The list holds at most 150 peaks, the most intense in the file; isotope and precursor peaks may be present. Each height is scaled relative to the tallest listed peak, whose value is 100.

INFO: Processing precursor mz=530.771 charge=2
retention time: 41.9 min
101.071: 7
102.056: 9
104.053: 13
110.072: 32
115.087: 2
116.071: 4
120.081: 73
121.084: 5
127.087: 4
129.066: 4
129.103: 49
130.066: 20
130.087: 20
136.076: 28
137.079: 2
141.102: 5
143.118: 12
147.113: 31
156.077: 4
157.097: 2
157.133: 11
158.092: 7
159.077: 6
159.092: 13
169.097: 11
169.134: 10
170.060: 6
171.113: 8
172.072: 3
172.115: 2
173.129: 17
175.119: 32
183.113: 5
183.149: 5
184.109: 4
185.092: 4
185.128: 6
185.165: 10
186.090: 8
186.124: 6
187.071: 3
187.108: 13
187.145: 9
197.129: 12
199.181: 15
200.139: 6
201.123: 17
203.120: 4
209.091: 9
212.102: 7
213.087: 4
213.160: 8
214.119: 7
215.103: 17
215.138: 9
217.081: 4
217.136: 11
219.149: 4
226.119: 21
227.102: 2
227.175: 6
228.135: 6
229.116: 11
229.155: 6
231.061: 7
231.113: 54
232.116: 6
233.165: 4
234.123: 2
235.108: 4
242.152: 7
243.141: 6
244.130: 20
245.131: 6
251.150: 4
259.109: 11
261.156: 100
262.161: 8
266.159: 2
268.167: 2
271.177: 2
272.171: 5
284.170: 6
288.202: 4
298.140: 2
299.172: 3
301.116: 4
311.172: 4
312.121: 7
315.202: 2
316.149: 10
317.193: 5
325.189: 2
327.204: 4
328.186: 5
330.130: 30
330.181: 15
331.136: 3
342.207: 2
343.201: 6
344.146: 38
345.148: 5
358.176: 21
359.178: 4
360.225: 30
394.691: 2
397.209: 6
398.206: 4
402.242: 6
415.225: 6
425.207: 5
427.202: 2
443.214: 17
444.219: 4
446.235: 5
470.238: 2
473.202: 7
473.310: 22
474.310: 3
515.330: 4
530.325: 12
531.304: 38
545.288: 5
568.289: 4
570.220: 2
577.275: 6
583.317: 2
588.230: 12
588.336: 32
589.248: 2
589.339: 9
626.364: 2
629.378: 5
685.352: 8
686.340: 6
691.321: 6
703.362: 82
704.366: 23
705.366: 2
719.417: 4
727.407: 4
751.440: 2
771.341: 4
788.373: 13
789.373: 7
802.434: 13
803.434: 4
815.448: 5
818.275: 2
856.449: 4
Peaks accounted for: y1 +K 147.113, y2 +N 261.156, y3 +V 360.225, y4 +L 473.310, y5 +D 588.336, y6 +D 703.362, y7 +V 802.434, b2 +[Gln->pyro-Glu]-QF 259.109, b3 +V 358.176, b4 +D 473.202, b5 +D 588.230, y1-H2O 129.103, y1-NH3 130.087, y2-NH3 244.130, y3-NH3 343.201, y6-H2O 685.352, y6-NH3 686.340, b5-H2O 570.220, a2 231.113, a3 330.181, int(LV-CO) 185.165, int(VN-CO) 186.124, int(VD-CO) 187.108, int(LV) 213.160, int(VN) 214.119, int(VD) 215.103, int(DD) 231.061, int(LVN) 327.204, int(DLV) 328.186, int(VDD) 330.130, int(DDL) 344.146, int(VDDL) 443.214, Imm-Q 101.071, Imm-F 120.081, Imm-F isotope 121.084, a2 isotope 232.116, y2-NH3 isotope 245.131, y2 isotope 262.161, int(VDD) isotope 331.136, int(DDL) isotope 345.148, b3 isotope 359.178, int(VDDL) isotope 444.219, y4 isotope 474.310, y5 isotope 589.339, y6 isotope 704.366, y6 2nd isotope 705.366, y7 isotope 803.434
Sequence: [Gln->pyro-Glu]-QFVDDLVNK
Reliability: 0.99
Mods: cyclisation to pyroglutamate on the N-terminus
Chemical formula: C48H73N11O16
Bond coverage: 7 of 8
Observed mass: 1059.527 Da
Residues whose order the peaks leave open: Q1-F2

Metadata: Proteolysis was carried out with trypsin. Mass spectrometer used: Q Exactive.